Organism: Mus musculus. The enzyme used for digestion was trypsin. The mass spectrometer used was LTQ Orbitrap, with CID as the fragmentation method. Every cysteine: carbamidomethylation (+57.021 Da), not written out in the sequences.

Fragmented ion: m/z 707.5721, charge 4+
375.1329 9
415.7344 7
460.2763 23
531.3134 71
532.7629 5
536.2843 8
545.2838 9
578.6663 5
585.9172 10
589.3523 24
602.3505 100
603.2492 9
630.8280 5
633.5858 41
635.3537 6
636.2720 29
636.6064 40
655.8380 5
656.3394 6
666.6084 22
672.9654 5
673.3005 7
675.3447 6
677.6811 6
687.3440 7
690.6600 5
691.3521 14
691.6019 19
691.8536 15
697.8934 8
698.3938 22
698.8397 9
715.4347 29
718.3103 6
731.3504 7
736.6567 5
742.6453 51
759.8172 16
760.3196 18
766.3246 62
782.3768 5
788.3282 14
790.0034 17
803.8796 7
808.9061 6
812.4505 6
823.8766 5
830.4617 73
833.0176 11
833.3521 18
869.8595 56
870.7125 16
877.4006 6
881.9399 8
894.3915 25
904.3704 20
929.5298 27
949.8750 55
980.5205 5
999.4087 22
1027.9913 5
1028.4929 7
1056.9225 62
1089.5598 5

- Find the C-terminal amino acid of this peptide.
  Lysine (K).

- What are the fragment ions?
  [(460.2763, "y4"), (531.3134, "y5"), (602.3505, "y6"), (715.4347, "y7"), (830.4617, "y8"), (415.7344, "y8^2"), (929.5298, "y9"), (1089.5598, "y10"), (545.2838, "y10^2"), (759.8172, "b12^2"), (788.3282, "b13^2"), (869.8595, "b14^2"), (949.8750, "b15^2"), (633.5858, "b15^3"), (999.4087, "b16^2"), (666.6084, "b16^3"), (1056.9225, "b17^2"), (742.6453, "b18^3"), (766.3246, "b19^3"), (790.0034, "b20^3"), (833.0176, "b21^3"), (870.7125, "b22^3"), (894.3915, "b23^3"), (812.4505, "y8-H2O"), (536.2843, "y10-H2O^2"), (375.1329, "int. CVD"), (760.3196, "b12^2+i"), (833.3521, "b21^3+i")]

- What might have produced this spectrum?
  NHEM[Oxidation]LEGNERYEGYCVDLAAEIAK (prob. 99%)

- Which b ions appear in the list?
  b12, b13, b14, b15, b16, b17, b18, b19, b20, b21, b22 and b23.

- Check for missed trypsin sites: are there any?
  1 altogether: after R10.